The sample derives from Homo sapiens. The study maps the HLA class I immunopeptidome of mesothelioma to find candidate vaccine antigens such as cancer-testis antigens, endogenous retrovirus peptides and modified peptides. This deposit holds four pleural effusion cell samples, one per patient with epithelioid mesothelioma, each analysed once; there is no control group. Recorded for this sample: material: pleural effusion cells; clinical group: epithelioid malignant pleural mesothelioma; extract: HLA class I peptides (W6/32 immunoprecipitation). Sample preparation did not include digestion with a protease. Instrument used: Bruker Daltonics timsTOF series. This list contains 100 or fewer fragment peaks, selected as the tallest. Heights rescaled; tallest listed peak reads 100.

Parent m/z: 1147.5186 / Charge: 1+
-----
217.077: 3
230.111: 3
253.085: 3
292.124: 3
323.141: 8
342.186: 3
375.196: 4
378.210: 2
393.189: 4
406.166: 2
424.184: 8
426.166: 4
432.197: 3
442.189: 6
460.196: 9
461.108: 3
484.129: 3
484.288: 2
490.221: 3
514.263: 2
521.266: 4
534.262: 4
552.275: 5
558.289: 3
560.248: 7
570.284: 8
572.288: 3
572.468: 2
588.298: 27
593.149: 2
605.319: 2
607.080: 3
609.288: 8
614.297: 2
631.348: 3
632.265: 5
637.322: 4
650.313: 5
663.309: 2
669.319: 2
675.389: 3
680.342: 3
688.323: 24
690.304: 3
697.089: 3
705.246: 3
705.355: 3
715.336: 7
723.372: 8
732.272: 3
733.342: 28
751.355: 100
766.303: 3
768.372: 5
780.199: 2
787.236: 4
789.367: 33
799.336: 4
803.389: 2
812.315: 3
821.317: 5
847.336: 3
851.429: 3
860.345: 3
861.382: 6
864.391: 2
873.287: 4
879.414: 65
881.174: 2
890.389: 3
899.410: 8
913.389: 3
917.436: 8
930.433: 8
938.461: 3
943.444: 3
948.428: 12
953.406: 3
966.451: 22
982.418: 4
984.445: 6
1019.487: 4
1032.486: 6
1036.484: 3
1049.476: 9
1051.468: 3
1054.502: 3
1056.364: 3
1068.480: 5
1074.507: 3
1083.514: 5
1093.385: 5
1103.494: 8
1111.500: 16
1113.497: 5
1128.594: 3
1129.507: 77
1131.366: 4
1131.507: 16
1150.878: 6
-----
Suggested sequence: ETQTKYQSY - very strong, 99%
Modifications: none | Molecular formula: C50H74N12O19 | Theoretical neutral mass: 1146.5193 Da | Error: -7.0 ppm | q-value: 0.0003 | Protein match: Histone-lysine N-methyltransferase NSD3 (NSD3, Q9BZ95) | Residues: 81-89 | Species: Homo sapiens | Observed mass: 1146.511 Da | Order taken from the database: E1-T2
Ion assignments:
  751.355 b6
  1129.507 parent-H2O
  879.414 b7
  789.367 y6
  733.342 b6-H2O
  588.298 b5
  688.323 y5
  966.451 b8
  948.428 b8-H2O
  460.196 b4
  570.284 b5-H2O
  917.436 y7
  723.372 a6
  899.410 y7-H2O
  560.248 y4
  442.189 b4-H2O
  861.382 b7-H2O
  521.266 int QTKY
  938.461 a8
  851.429 a7
  292.124 int YQ
  230.111 int TQ